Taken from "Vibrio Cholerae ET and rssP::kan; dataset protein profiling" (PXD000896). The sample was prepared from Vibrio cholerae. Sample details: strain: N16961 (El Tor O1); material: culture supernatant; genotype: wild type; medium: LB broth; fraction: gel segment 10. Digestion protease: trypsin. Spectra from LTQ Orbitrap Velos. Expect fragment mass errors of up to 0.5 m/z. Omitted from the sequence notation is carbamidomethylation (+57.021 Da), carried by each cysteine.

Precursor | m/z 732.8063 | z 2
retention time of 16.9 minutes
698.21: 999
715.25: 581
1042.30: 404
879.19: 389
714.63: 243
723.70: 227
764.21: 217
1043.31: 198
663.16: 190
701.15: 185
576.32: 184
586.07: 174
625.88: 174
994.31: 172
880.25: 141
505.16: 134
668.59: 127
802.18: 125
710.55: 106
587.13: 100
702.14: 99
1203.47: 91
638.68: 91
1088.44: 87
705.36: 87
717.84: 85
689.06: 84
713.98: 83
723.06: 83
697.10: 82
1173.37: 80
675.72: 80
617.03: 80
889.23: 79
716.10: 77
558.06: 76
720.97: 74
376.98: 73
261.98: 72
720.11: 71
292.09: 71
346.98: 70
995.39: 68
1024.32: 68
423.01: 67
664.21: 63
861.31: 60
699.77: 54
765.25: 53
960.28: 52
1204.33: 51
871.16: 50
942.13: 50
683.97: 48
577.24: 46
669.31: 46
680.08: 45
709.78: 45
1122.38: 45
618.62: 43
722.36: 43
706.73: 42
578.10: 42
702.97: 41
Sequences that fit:
1. AGYMYDTSAQDSR (confidence 99%)
Modifications: none
Formula: C60H89N17O24S
Explained intensity: 49%
Bond coverage: 11 of 12
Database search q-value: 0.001
Identified fragments: 261.98 y2, 292.09 b3, 376.98 y3, 423.01 b4, 505.16 y4, 576.32 y5, 577.24 y5 iso1, 586.07 b5, 663.16 y6, 664.21 y6 iso1, 668.59 y11++, 697.10 y12++, 701.15 b6, 702.14 b6 iso1, 723.70 precursor-H2O++, 764.21 y7, 765.25 y7 iso1, 802.18 b7, 871.16 b8-H2O, 879.19 y8, 880.25 y8 iso1, 889.23 b8, 960.28 b9, 1024.32 y9-H2O, 1042.30 y9, 1043.31 y9 iso1, 1088.44 b10, 1173.37 y10, 1203.47 b11, 1204.33 b11 iso1